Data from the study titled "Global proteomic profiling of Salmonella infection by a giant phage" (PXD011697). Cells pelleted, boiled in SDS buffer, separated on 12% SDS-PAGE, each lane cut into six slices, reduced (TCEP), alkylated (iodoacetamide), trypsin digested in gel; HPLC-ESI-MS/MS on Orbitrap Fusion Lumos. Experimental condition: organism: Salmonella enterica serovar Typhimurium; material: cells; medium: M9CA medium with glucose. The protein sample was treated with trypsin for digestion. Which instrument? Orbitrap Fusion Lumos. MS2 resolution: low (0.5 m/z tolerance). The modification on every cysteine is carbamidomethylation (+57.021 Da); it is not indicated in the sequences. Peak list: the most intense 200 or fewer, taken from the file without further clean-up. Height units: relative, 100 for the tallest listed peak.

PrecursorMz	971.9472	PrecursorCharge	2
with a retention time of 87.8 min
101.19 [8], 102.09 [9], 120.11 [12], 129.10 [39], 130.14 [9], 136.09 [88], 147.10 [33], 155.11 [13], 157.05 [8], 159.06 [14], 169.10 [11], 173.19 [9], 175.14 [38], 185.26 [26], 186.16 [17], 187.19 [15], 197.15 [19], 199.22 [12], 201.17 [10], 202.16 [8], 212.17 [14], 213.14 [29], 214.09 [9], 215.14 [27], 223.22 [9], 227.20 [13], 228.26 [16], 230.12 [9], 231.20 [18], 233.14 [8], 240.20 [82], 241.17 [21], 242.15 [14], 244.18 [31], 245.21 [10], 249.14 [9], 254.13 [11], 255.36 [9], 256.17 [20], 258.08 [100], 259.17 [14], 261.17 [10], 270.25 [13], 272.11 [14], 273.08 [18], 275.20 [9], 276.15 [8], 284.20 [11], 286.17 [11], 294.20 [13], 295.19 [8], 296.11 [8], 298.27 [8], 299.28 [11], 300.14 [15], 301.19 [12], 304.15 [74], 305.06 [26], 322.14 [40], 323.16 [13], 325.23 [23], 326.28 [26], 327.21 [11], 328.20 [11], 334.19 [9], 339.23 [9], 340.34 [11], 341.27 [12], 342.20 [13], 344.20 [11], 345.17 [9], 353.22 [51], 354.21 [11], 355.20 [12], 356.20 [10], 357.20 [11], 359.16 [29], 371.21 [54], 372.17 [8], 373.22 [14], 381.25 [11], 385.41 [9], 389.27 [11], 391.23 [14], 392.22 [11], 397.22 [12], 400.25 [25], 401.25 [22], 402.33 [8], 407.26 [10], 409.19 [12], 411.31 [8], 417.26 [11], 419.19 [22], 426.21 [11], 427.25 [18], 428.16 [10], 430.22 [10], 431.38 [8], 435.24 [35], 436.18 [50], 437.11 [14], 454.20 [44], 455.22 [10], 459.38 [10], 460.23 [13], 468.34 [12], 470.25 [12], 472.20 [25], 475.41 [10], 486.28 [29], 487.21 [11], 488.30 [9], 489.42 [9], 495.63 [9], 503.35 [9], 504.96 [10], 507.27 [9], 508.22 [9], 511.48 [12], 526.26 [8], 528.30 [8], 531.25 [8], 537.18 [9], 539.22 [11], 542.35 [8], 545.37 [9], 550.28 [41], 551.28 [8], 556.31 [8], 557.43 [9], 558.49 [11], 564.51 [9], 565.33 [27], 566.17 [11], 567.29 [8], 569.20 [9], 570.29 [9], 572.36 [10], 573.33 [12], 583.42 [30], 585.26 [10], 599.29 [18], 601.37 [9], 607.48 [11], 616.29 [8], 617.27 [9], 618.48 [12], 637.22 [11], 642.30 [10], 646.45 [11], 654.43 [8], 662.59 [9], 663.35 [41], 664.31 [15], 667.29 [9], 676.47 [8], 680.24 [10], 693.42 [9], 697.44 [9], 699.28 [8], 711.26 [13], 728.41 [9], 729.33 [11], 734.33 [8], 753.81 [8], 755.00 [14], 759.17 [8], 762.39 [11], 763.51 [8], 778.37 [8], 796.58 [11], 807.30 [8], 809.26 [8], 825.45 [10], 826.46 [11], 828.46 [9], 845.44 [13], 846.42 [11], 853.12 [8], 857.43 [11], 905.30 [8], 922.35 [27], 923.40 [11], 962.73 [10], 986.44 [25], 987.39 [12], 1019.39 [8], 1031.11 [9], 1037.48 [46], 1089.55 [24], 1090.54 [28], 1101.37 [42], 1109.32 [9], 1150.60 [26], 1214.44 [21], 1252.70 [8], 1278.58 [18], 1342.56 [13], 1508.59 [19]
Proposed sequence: EQLTEQLDCYLDLM[Oxidation]R
Estimated confidence: 0.99
Formula: C81H131N21O30S2 | Precursor error: -0.7 ppm | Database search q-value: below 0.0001 | Observed mass: 1941.880 Da | Order taken from the database: E1-Q2
Fragment annotation:
mz,ion
102.09,a(1)
136.09,imm Y
157.05,y(1)-H2O
175.14,y(1)
230.12,a(2)
258.08,b(2)
304.15,y(2)-H2O
322.14,y(2)
353.22,b(3)-H2O
371.21,b(3)
372.17,b(3)+i
417.26,y(3)-H2O
435.24,y(3)
454.20,b(4)-H2O
472.20,b(4)
550.28,y(4)
551.28,y(4)+i
573.33,a(5)
601.37,b(5)
663.35,y(5)
664.31,y(5)+i
711.26,b(6)-H2O
729.33,b(6)
825.45,b(7)-NH3
826.46,y(6)
986.44,y(7)
987.39,y(7)+i
1101.37,y(8)
1342.56,y(10)
1508.59,b(12)